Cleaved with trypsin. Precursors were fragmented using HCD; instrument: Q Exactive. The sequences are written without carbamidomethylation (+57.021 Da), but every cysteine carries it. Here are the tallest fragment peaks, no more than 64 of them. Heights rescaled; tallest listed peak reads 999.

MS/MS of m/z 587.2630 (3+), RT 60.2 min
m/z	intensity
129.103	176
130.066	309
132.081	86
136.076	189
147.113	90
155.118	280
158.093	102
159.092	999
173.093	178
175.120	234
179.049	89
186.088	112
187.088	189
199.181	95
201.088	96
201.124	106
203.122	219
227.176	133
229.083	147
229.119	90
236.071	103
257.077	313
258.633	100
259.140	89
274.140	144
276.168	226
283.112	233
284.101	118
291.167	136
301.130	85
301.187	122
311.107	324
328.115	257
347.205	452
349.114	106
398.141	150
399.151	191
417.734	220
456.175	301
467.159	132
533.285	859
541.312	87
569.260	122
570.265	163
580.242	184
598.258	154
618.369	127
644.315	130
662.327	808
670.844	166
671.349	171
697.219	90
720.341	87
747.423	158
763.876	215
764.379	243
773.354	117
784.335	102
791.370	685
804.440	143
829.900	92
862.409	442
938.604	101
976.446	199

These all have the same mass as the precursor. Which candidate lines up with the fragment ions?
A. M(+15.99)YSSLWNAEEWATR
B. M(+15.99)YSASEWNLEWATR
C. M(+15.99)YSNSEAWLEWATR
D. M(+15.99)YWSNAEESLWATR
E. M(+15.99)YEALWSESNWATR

Pick A, M(+15.99)YSSLWNAEEWATR.

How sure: almost certain
Fragment annotation: 136.08 Y immonium, 158.09 y1-NH3, 159.09 W immonium, 173.09 int. AT, 175.12 y1, 186.09 int. NA, 201.09 int. AE, 201.12 int. SL, 258.63 y4-NH3²⁺, 259.14 y2-NH3, 276.17 y2, 283.11 a2, 301.13 int. WN, 311.11 b2, 347.21 y3, 398.14 b3, 467.16 b4-H2O, 533.29 y4, 570.27 a5, 580.24 b5-H2O, 598.26 b5, 644.32 y5-H2O, 662.33 y5, 720.34 b6-CH4SO, 773.35 y6-H2O, 784.34 b6, 791.37 y6, 862.41 y7, 976.45 y8